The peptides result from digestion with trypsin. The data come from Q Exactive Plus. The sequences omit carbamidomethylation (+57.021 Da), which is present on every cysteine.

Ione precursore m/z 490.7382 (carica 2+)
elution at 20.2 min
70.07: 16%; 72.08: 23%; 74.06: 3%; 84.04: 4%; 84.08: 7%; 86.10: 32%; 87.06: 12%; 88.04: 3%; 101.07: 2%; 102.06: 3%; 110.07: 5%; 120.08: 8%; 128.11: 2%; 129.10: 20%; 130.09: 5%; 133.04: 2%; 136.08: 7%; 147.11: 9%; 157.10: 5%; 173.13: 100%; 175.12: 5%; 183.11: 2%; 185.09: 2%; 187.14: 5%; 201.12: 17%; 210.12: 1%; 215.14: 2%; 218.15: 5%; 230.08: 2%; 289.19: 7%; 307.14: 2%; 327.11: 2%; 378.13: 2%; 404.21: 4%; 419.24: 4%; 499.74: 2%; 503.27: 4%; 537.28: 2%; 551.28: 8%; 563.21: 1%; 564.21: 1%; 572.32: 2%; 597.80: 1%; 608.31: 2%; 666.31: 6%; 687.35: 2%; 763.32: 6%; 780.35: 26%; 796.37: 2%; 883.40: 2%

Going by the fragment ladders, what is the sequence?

The precursor is at m/z 490.7382, its charge is 2+, and its neutral mass is 979.462 Da.

y-ion series, C-terminus onward, starting at 19.018 (water plus a proton):
y1 147.11: +128.09 = K
y2 218.15: +71.04 = A
y3 289.19: +71.04 = A
y4 404.21: +115.02 = D
y5 551.28: +147.07 = F
y6 666.31: +115.03 = D
y7 780.35: +114.04 = N
Delta mass, final y ion to intact peptide (MH+): 200.12 = possibly L/I + S, or T + V (order not shown)

b series read N-terminus first; origin at a proton (1.007):
b2 201.12: +200.11 = possibly L/I + S, or T + V (order not shown)
b? 763.32: +562.20 = an open gap
Mass difference, last b ion to MH+ minus H2O: 199.14 = possibly A + K (order not shown)

From these steps alone: [200.11]NDFDAAK.

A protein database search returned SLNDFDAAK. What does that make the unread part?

200.11 = SL (calculated 200.116)
The whole peptide comes to 979.461 Da, against 979.462 measured.

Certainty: 99%
Matched peaks: [(147.11, "y1 +K"), (218.15, "y2 +A"), (289.19, "y3 +A"), (404.21, "y4 +D"), (551.28, "y5 +F"), (666.31, "y6 +D"), (780.35, "y7 +N"), (201.12, "b2 +SL"), (763.32, "b7"), (129.10, "y1-H2O"), (130.09, "y1-NH3"), (183.11, "b2-H2O"), (173.13, "a2"), (230.08, "internal-ND"), (378.13, "internal-DFD"), (84.08, "immonium K-NH3"), (86.10, "immonium L/I"), (87.06, "immonium N"), (88.04, "immonium D"), (120.08, "immonium F")]